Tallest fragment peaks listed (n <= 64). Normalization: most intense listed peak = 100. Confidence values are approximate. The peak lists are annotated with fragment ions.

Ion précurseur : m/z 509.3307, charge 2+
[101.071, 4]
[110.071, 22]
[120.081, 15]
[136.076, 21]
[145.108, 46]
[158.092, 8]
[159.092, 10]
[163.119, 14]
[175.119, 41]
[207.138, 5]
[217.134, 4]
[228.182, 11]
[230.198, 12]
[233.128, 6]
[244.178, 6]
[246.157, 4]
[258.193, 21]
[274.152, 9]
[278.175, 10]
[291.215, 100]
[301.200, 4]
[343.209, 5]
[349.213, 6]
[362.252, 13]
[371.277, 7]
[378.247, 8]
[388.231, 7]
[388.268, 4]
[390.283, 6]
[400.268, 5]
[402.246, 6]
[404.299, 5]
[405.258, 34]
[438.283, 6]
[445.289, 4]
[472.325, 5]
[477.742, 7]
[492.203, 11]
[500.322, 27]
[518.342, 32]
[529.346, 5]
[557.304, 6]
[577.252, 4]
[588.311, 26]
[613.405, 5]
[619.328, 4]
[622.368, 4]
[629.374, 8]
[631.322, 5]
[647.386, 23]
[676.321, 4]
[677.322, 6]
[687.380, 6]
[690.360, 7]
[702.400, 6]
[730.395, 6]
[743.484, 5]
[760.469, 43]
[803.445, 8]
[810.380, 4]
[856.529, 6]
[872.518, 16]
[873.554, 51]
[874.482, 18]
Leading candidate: not identified
Precursor neutral mass: 1016.647 Da

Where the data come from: The origin of the sample is Mus musculus. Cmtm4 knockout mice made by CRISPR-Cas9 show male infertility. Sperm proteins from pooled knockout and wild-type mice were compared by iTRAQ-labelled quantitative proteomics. Recorded for this sample: material: sperm; itraq mix: Cmtm4 knockout and wild type. Proteins were subjected to digestion with trypsin. The spectra were recorded on Q Exactive.